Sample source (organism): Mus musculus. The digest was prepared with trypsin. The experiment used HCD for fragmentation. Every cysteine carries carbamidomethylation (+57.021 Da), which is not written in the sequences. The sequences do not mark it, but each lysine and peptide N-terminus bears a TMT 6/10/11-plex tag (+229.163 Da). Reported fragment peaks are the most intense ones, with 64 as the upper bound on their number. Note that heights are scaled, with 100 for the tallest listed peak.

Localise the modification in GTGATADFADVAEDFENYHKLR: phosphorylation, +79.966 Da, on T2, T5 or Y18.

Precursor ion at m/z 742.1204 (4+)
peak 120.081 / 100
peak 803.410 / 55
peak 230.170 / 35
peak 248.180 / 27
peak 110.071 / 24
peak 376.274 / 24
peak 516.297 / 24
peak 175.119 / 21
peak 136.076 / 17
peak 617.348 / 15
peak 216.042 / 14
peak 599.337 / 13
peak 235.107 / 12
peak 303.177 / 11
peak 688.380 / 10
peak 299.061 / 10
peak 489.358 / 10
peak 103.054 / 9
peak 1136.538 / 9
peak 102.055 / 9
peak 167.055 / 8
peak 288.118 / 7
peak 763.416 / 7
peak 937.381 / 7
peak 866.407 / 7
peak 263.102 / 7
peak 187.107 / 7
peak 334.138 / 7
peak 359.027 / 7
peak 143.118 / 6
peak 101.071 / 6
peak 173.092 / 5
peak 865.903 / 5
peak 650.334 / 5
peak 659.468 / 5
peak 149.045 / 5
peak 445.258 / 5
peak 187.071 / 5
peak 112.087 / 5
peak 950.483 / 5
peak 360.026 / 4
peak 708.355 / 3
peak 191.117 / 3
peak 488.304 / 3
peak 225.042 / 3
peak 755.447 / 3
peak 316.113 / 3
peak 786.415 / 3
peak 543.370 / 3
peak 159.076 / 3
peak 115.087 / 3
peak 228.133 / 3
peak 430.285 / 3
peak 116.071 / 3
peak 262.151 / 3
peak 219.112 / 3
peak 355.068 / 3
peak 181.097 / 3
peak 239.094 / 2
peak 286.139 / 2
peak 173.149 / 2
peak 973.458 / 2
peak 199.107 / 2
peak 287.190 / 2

It is Y18, and not T5, that fits b5+ at 617.348, b6+ at 688.380 and b7+ at 803.410. Agreement with b4+ at 516.297, b5+ at 617.348 and b7+ at 803.410 is found for Y18 but not for T2. Site = Y18; peptide = GTGATADFADVAEDFENY[Phospho]HKLR.

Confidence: 0.90
Peak labels: immonium E (102.06); immonium H (110.07); immonium R-NH3 (112.09); immonium F (120.08); immonium Y (136.08); internal TG (159.08); internal AT (173.09); y1+ (175.12); internal AD (187.07); internal FA-CO (191.12); immonium Y(ph) (216.04); internal FA (219.11); cleaved tag (230.17); internal DF-CO (235.11); internal DF (263.10); internal ADV (286.14); b1+ (287.19); internal TAD (288.12); internal AED (316.11); internal ADF (334.14); b3+ (445.26); a4+ (488.30); b4+ (516.30); b5-H2O+ (599.34); b5+ (617.35); b6+ (688.38); y8++ (708.36); b7+ (803.41); y11++ (865.90); y11++ isotope (866.41); b8+ (950.48); b10+ (1136.54)